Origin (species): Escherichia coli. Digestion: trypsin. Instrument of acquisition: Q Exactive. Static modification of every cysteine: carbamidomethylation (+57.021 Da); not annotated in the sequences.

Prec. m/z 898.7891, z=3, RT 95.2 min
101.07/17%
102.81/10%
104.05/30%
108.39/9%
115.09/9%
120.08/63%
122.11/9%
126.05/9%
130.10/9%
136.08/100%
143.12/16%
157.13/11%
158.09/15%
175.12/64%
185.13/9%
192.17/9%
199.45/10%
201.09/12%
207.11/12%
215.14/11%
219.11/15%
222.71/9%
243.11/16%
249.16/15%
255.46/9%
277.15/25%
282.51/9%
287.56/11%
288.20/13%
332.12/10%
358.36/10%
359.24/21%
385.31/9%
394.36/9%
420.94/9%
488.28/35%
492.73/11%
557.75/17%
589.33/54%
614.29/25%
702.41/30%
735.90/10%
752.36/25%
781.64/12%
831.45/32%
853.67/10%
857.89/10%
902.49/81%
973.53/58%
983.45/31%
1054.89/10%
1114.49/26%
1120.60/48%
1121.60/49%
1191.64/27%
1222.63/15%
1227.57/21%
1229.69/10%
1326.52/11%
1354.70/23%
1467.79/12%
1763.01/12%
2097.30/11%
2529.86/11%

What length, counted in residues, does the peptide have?
24 residues in total.

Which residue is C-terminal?
R, arginine.

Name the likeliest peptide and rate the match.
GINQQDAQQMIIYAFAAELTEALR
Probability: 99%

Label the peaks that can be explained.
imm(Y): 136.08
y8: 902.49
y1: 175.12
imm(F): 120.08
y9: 973.53
y5: 589.33
y10 M+1: 1121.60
y10: 1120.60
y4: 488.28
y7: 831.45
b9: 983.45
imm(M): 104.05
y6: 702.41
y11: 1191.64
b10: 1114.49
internal-IY: 277.15
y12: 1354.70
y3: 359.24
b11: 1227.57
imm(Q): 101.07
internal-NQ: 243.11
a2: 143.12
y1-NH3: 158.09
internal-AF: 219.11
internal-IY-CO: 249.16
y2: 288.20
y13: 1467.79
internal-AE: 201.09
internal-LT: 215.14